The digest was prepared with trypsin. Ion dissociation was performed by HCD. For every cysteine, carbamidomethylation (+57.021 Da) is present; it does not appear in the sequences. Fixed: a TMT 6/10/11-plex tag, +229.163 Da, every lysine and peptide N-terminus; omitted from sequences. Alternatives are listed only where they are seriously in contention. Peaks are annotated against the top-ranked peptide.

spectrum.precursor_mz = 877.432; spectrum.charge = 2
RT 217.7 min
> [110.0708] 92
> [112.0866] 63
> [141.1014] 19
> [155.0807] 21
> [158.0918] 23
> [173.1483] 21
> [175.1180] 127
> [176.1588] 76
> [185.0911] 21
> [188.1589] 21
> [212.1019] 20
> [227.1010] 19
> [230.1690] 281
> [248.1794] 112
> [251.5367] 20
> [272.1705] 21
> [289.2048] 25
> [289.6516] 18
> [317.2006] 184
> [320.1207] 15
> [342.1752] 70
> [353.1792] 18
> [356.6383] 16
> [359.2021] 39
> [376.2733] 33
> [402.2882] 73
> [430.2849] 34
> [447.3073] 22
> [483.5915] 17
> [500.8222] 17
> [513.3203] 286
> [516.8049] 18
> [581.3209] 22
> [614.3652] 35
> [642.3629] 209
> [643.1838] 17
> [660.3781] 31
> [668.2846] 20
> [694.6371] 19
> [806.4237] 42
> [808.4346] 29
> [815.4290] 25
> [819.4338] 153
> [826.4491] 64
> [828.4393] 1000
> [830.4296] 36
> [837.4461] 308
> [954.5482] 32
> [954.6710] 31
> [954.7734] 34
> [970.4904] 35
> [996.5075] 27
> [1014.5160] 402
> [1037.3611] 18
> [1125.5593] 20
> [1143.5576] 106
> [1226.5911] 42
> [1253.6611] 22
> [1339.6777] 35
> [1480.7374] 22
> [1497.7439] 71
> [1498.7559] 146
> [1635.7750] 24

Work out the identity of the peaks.
175.1180 (y1 +R) | 359.2021 (y3 +PS) | 830.4296 (y8) | 1014.5160 (y10 +PS) | 1143.5576 (y11 +E) | 317.2006 (b1 +S) | 430.2849 (b2 +L) | 158.0918 (y1-17) | 342.1752 (y3-17) | 996.5075 (y10-18) | 1226.5911 (y12-98) | 1339.6777 (y13-98) | 513.3203 (b3-98) | 642.3629 (b4-98) | 826.4491 (b6-98) | 289.2048 (a1) | 402.2882 (a2) | 828.4393 (parent-98(2+)) | 185.0911 (internal PS) | 227.1010 (internal EP) | 112.0866 (Imm-R-17) | 230.1690 (intact tag)

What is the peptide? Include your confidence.
SLT[+79.9663]EPSPSSVTPSR (prob. 99%)

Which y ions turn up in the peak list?
y1, y3, y8, y10 and y11.

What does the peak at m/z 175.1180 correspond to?
What appears at m/z 175.1180 is y1, namely the last residue (R), charge 1+.

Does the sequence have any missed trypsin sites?
Zero.